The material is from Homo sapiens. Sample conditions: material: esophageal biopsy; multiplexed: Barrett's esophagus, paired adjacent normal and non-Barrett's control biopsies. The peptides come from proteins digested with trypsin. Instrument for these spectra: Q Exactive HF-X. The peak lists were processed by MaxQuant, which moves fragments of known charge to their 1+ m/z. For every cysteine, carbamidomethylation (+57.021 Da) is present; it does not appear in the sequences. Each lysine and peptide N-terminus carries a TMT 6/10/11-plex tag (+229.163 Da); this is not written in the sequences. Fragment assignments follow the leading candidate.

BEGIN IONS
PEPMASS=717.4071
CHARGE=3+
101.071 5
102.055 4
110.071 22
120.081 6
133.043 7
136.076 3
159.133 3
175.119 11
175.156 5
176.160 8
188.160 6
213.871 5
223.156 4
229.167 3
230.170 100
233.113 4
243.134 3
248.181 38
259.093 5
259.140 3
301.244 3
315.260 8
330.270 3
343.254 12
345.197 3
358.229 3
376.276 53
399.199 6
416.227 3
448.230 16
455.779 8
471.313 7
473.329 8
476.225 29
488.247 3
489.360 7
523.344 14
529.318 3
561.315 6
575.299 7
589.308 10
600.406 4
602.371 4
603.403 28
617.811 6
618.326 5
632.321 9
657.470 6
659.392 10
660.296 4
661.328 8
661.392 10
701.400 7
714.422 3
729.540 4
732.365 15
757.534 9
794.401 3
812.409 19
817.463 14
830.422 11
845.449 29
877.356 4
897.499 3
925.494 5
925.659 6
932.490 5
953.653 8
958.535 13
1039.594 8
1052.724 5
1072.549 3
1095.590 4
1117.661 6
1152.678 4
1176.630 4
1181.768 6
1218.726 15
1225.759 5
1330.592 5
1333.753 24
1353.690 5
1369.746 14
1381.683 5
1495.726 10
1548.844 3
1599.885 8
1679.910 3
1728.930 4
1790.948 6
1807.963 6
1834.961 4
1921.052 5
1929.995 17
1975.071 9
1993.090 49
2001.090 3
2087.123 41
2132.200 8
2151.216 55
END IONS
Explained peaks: 101.071 [Q immonium] | 102.055 [E immonium] | 120.081 [F immonium] | 230.170 [whole tag] | 315.260 [a1+] | 343.254 [b1+] | 376.276 [y1+] | 471.313 [b2+] | 602.371 [y3+] | 659.392 [y4+] | 817.463 [y6+] | 932.490 [y7+] | 1218.726 [b6+] | 1333.753 [b7+] | 1548.844 [b10+] | 1679.910 [y11+] | 1790.948 [y12-NH3+] | 1807.963 [y12+]
Match: IQFKQDDGTGPEK
Assignment confidence: 0.99
Mods: only the fixed ones | Formula: C87[13C]12H159N20[15N]3O29 | Calculated monoisotopic mass: 2149.1988 Da | Precursor mass error: +0.3 ppm | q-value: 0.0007 | Neutral mass: 2149.199 Da | Order not fixed by the main ion series: F3-D6, G8-T9, P11-E12